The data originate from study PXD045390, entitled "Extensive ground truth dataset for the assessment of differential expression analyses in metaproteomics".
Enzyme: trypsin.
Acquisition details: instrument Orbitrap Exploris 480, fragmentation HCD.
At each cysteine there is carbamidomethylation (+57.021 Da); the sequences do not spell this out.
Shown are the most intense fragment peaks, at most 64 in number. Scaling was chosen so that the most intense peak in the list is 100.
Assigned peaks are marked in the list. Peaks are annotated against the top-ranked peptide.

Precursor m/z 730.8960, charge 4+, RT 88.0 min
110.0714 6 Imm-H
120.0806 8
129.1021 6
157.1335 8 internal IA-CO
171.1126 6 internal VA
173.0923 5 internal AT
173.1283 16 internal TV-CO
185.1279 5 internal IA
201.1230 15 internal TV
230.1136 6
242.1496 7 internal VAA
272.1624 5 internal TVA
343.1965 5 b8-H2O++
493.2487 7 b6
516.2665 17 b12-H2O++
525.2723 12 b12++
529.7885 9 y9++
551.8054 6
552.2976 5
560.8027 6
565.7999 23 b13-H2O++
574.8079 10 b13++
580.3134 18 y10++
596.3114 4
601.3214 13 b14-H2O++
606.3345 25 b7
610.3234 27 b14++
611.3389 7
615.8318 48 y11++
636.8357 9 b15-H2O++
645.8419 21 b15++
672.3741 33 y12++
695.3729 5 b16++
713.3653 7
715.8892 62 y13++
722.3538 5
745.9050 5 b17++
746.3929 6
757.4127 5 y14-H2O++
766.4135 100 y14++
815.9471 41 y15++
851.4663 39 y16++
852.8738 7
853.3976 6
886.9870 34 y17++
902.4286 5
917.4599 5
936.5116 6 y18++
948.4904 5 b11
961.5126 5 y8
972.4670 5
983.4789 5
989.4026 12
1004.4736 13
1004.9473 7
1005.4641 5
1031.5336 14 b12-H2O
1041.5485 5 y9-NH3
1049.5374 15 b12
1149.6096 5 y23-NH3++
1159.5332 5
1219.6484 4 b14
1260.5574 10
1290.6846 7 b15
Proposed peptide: GGVAAHIPSTGTVAAVTSIATPTYARPTPR
Probability correct: 0.90
Alternatives: none in contention
Modifications: none; Mass error: -0.6 ppm; Protein match: Nucleotidyltransferase (RL1943, Q1MHX4)